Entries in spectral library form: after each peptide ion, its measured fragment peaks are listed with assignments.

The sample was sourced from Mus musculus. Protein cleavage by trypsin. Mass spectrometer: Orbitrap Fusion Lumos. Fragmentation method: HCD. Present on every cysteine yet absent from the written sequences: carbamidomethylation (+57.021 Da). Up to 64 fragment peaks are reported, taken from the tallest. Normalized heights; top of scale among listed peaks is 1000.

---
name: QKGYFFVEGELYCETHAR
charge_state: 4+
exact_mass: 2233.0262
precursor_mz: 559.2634
peakList:
- [173.091, 136]
- [175.118, 175, "y1"]
- [187.071, 129, "internal EG"]
- [199.180, 168]
- [201.123, 134, "internal VE-CO"]
- [207.113, 141]
- [217.136, 142]
- [219.149, 103]
- [229.118, 109, "internal VE"]
- [246.156, 145, "y2"]
- [251.121, 241]
- [267.116, 117]
- [279.115, 134]
- [283.140, 108]
- [298.103, 117, "internal EGE-H2O"]
- [300.158, 161, "internal GEL"]
- [316.115, 176, "internal EGE"]
- [349.688, 95]
- [354.172, 107]
- [372.198, 164]
- [383.211, 147, "y3"]
- [387.175, 137, "y6++"]
- [411.191, 101]
- [468.702, 392, "y7++"]
- [484.261, 282, "y4"]
- [525.247, 325, "y8++"]
- [526.777, 126]
- [549.313, 178]
- [572.341, 198]
- [579.291, 204]
- [606.295, 106, "b5-H2O"]
- [607.291, 227, "b5-NH3"]
- [613.310, 417, "y5"]
- [618.276, 492, "y10++"]
- [624.318, 252, "b5"]
- [649.617, 112]
- [673.795, 254, "y11-H2O++"]
- [682.799, 396, "y11++"]
- [695.384, 105]
- [706.349, 111]
- [707.350, 166]
- [708.337, 174]
- [709.339, 178]
- [724.347, 102]
- [724.876, 100]
- [725.373, 286]
- [726.355, 179]
- [731.384, 243]
- [732.338, 144, "y12++"]
- [753.371, 313, "b6-H2O"]
- [754.362, 397, "b6-NH3"]
- [771.380, 354, "b6"]
- [773.338, 1000, "y6"]
- [821.426, 100]
- [822.422, 145]
- [836.455, 670]
- [837.431, 137]
- [838.429, 178]
- [852.431, 102, "b7-H2O"]
- [853.429, 128, "b7-NH3"]
- [936.395, 879, "y7"]
- [1049.484, 299, "y8"]
- [1100.569, 127]
- [1235.545, 100, "y10"]
P(correct): 0.99

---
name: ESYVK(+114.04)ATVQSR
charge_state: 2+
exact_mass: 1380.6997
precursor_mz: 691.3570
peakList:
- [136.075, 226, "imm(Y)"]
- [178.290, 76]
- [235.144, 84]
- [251.148, 100]
- [362.133, 219, "b3-H2O"]
- [380.145, 183, "b3"]
- [390.207, 167, "y3"]
- [433.205, 64]
- [452.255, 130, "y7++"]
- [469.241, 71]
- [489.274, 106, "y4"]
- [501.788, 178, "y8++"]
- [583.322, 80, "y9++"]
- [590.327, 368, "y5"]
- [625.327, 53]
- [634.840, 76]
- [661.363, 1000, "y6"]
- [682.848, 72, "precursor-NH3++"]
- [903.499, 861, "y7"]
- [1002.569, 224, "y8"]
P(correct): 0.99

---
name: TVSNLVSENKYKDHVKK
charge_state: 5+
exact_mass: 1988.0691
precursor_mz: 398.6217
peakList:
- [173.128, 917, "a2"]
- [175.119, 142]
- [187.108, 130, "internal VS"]
- [189.087, 495, "internal SE-CO"]
- [201.123, 564, "b2"]
- [202.082, 325, "internal SN"]
- [203.103, 129]
- [214.115, 153]
- [217.081, 315, "internal SE"]
- [226.118, 173]
- [237.134, 110, "internal HV"]
- [240.132, 137]
- [243.146, 153, "internal NK"]
- [247.165, 148]
- [256.170, 130, "y4++"]
- [258.142, 251]
- [270.145, 210, "b3-H2O"]
- [275.208, 255, "y2"]
- [288.155, 160, "b3"]
- [315.167, 163, "internal SNL"]
- [322.940, 163]
- [335.019, 170]
- [340.952, 212]
- [356.025, 102]
- [363.139, 372]
- [369.213, 157, "y6-NH3++"]
- [374.277, 138, "y3"]
- [381.149, 149]
- [384.188, 322, "b4-H2O"]
- [402.197, 360, "b4"]
- [418.230, 135]
- [424.903, 114]
- [447.243, 140]
- [452.256, 98]
- [453.247, 460]
- [459.251, 1000, "y11+++"]
- [480.251, 230]
- [492.274, 103, "y12+++"]
- [497.270, 234, "b5-H2O"]
- [498.264, 203, "b5-NH3"]
- [511.338, 235, "y4"]
- [515.284, 644, "b5"]
- [537.270, 127]
- [551.275, 134]
- [563.306, 134]
- [565.308, 188]
- [566.310, 604]
- [571.819, 137, "y9-NH3++"]
- [572.319, 199]
- [580.333, 375, "y9++"]
- [615.320, 302]
- [622.281, 110]
- [624.324, 200]
- [626.365, 171, "y5"]
- [627.357, 127]
- [644.852, 100, "y10++"]
- [688.370, 303, "y11++"]
- [688.873, 377, "y11++ isotope"]
- [695.352, 148]
- [754.456, 142, "y6"]
- [771.417, 149]
- [885.461, 108]
- [917.522, 278, "y7"]
- [1101.523, 145]
P(correct): 0.99